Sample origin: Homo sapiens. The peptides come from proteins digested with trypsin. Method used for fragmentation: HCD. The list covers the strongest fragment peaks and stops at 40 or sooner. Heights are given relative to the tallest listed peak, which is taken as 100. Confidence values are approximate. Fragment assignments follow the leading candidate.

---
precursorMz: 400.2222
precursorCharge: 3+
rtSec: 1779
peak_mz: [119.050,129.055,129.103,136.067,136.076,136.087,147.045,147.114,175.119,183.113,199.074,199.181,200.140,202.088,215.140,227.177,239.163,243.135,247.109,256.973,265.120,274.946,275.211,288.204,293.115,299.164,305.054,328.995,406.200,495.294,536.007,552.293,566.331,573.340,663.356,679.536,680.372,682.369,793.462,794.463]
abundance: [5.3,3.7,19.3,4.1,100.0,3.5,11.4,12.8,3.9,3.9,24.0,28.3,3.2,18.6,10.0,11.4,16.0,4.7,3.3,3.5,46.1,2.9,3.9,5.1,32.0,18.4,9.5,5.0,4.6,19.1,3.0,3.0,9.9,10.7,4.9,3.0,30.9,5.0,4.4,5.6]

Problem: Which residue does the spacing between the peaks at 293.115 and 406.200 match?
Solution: The distance between the peaks is 113.085, which fits the residue mass of leucine or isoleucine (L/I), 113.084.

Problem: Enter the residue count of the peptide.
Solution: Number of residues: 10.

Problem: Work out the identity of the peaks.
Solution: 147.114 y1 | 275.211 y2 | 495.294 y4 | 566.331 y5 | 680.372 y6 | 793.462 y7 | 293.115 b2 | 406.200 b3 | 129.103 y1-H2O | 663.356 y6-NH3 | 265.120 a2 | 199.181 internal LL-CO | 215.140 internal EL-CO | 227.177 internal LL | 243.135 internal EL | 136.076 imm. Y

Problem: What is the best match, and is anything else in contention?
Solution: YELLNAGYKK - 0.99